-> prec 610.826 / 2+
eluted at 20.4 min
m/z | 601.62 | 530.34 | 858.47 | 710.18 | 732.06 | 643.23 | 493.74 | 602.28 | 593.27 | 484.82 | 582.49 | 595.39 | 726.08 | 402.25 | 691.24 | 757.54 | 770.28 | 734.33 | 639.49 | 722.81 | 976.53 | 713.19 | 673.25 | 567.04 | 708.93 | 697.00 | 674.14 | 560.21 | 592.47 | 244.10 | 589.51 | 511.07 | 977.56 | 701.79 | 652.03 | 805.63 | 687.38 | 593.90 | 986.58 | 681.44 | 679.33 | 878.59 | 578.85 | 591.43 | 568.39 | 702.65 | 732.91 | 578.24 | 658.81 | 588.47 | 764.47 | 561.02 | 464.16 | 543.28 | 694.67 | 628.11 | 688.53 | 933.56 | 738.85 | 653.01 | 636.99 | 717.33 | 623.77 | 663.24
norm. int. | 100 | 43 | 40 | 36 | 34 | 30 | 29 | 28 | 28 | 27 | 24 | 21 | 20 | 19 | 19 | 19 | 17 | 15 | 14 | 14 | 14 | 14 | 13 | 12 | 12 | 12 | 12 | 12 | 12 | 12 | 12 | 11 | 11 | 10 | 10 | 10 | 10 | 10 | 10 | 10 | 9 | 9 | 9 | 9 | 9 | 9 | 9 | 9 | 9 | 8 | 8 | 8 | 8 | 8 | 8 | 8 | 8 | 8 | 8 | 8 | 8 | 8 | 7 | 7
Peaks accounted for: y3 +NLR = 402.25; y4 +Q = 530.34; y5 +I = 643.23; y6 +N = 757.54; y7 +T = 858.47; y8 +Q = 986.58; y8++ = 493.74; b4 = 464.16; b5 +N = 578.24; b6 +I = 691.24; b8 +QN = 933.56; b5-H2O = 560.21; b6-H2O = 673.25; a6 = 663.24; precursor-H2O++ = 601.62
First choice: SFQTNIQNLR - 99%
Mods: none
Monoisotopic mass: 1219.6309 Da
Order not shown by the fragments: S1-F2, L9-R10

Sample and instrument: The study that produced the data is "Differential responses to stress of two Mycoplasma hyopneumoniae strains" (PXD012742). The study's record names Mesomycoplasma hyopneumoniae J and Mesomycoplasma hyopneumoniae 7448. Sample conditions: strain: 7448; treatment: control (no stress). Enzyme: trypsin. The instrument in this experiment was LTQ Orbitrap Elite; ions were fragmented by CID. Fragment masses are of low resolution, good to about 0.5 m/z.